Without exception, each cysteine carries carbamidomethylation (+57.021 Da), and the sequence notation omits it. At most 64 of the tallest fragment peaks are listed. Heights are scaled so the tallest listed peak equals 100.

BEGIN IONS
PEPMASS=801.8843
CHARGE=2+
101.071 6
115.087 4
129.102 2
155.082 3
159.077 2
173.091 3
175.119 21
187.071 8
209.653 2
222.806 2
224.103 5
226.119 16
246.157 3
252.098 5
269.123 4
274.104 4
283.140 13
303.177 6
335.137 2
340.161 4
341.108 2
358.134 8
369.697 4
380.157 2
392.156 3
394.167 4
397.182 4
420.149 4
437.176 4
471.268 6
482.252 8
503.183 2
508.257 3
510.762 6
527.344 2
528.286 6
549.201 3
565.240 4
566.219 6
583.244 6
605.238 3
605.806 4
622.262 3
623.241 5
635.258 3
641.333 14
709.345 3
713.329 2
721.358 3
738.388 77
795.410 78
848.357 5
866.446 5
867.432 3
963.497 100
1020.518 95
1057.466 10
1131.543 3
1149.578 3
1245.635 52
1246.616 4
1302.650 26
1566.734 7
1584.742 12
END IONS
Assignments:
  175.119 y1 +R
  246.157 y2 +A
  303.177 y3 +G
  471.268 y5 +PA
  528.286 y6 +G
  641.333 y7 +P(+15.99)
  738.388 y8 +P
  795.410 y9 +G
  866.446 y10 +A
  963.497 y11 +P
  482.252 y11++
  1020.518 y12 +G
  510.762 y12++
  1245.635 y14 +PQ
  1302.650 y15 +G
  187.071 b2 +GE
  358.134 b4 +NG
  583.244 b6 +PQ
  721.358 y8-NH3
  1131.543 y13-NH3
  341.108 b4-NH3
  437.176 b5-H2O
  565.240 b6-H2O
  566.219 b6-NH3
  622.262 b7-H2O
  623.241 b7-NH3
  848.357 b10-NH3
  1057.466 b12-H2O
  159.077 a2
  155.082 int GP
  226.119 int PQ
  269.123 int NGP
  283.140 int GPQ
  340.161 int GPQG
  397.182 int NGPQ
  101.071 imm. Q
Matches:
- GENGPQGPAGPP(+15.99)GPAGAR, probability 0.90
PTMs: oxidation on P12
Theoretical neutral mass: 1601.7546 Da
Bond coverage: 14 of 17
Source protein: Collagen type II, alpha 1 (col2a1a, Q2LDA1)
Taxon: Danio rerio
Neutral mass: 1601.754 Da
Residues the ladder does not order: G1-E2, P5-Q6, P14-A15

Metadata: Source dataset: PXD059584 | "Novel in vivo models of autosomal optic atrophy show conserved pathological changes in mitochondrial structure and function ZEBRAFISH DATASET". Sample organism: Danio rerio. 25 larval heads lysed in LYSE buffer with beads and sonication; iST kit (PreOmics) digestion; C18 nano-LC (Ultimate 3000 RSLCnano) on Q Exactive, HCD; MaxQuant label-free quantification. Recorded for this sample: material: larval heads. enzyme=trypsin. Spectra were acquired on Q Exactive. Charge deconvolution was applied to those fragments whose charge was readable.